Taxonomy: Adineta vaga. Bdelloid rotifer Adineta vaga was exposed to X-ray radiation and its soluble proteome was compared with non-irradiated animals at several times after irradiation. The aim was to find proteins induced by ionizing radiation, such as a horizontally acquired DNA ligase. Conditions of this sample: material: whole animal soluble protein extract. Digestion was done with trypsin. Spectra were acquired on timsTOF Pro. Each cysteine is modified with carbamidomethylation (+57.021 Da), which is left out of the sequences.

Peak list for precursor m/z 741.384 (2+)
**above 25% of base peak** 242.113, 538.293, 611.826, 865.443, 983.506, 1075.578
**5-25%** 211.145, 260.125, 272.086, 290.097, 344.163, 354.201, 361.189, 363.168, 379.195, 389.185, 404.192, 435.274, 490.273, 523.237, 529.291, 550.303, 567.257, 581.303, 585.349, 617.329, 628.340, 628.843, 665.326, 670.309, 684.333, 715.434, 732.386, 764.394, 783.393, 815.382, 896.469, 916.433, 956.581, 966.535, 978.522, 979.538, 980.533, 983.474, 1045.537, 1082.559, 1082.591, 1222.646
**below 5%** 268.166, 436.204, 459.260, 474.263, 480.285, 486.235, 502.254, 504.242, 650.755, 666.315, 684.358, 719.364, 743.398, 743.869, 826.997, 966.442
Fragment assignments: 435.274 (y3); 550.303 (y4); 665.326 (y5); 764.394 (y6); 865.443 (y7); 978.522 (y8); 1075.578 (y9); 538.293 (y9++); 1222.646 (y10); 611.826 (y10++); 260.125 (b3); 504.242 (b5); 617.329 (b6); 529.291 (y9-H2O++); 242.113 (b3-H2O); 389.185 (b4-H2O); 486.235 (b5-H2O); 732.386 (precursor-H2O++); 211.145 (PL internal); 459.260 (TFPL internal)
Call: SATFPLTVDDFIR (99%)
Chemical formula: C68H104N16O21
Monoisotopic mass: 1480.7562 Da
Bonds covered: 8 of 12
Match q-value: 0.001
Observed mass: 1480.753 Da